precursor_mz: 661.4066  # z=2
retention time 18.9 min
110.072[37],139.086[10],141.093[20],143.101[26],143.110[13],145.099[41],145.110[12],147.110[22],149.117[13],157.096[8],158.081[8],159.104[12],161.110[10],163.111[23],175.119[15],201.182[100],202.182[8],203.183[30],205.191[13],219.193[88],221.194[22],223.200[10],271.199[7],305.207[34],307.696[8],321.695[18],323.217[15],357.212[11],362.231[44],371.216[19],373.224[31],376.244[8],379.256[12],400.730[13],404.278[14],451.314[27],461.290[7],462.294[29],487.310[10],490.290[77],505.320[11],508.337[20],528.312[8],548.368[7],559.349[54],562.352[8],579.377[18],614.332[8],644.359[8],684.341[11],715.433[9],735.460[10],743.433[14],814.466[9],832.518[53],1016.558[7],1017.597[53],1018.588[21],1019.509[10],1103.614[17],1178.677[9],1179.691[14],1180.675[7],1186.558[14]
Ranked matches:
1. [+304.2054]-GQPGVAGK[+304.2054] (prob. 99%)
Calculated mass: 1320.7975 Da
Explained intensity: 29%
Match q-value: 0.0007
From protein: Collagen alpha-2(IV) chain (C7M84_014175, A0A423SUA1)
Location: 100-107
Residues whose order the peaks leave open: none
Fragment assignments: 451.314 y1; 508.337 y2; 579.377 y3; 735.460 y5; 832.518 y6; 362.231 b1; 490.290 b2; 644.359 b4; 743.433 b5; 814.466 b6; 562.352 y3-NH3; 462.294 a2; 559.349 a3; 715.433 a5

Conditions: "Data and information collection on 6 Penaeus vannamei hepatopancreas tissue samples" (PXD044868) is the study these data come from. Species: Penaeus vannamei. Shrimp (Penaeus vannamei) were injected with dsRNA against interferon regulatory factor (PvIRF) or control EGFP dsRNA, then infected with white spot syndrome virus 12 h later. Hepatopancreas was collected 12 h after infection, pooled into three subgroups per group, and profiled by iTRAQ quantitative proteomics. Sample conditions: material: hepatopancreas; treatment: white spot syndrome virus infection; time: 12 h post infection. Digestion was done with trypsin. Measurements were performed with Q Exactive HF as the instrument.